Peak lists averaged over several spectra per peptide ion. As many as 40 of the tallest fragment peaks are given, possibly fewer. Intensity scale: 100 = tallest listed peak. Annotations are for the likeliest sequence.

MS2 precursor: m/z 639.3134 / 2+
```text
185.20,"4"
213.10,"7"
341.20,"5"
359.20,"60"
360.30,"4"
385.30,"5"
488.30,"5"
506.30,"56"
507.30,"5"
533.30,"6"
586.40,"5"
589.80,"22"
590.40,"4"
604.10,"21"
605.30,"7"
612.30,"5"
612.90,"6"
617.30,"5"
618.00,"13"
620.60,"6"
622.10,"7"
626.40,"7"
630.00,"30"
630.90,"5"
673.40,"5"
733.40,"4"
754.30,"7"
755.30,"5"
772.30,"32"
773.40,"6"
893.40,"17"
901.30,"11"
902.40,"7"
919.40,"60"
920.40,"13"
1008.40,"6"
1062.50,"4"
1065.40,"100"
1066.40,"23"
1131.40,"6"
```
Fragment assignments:
mz,ion
359.20,y3
506.30,y4
733.40,y6
893.40,y7
1008.40,y8
1065.40,y9
533.30,y9^2
589.80,y10^2
213.10,b2
385.30,b4
673.40,b6
772.30,b7
919.40,b8
1131.40,b10
341.20,y3-H2O
488.30,y4-H2O
754.30,b7-H2O
901.30,b8-H2O
185.20,a2
630.00,parent-H2O^2
360.30,y3 13C
507.30,y4 13C
773.40,b7 13C
920.40,b8 13C
1066.40,y9 13C
Best candidate: VLGDC(cam)QVFPDK (confidence 99%)
Formula: C56H88N14O18S; Intensity explained: 82%; Bond coverage: 9 of 10; From protein: Elongation factor 2 (eft201, O14460); Organism: Schizosaccharomyces pombe

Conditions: Organism(s): Schizosaccharomyces pombe. The method of fragmentation was CID. Expect fragment mass errors of up to 0.5 m/z.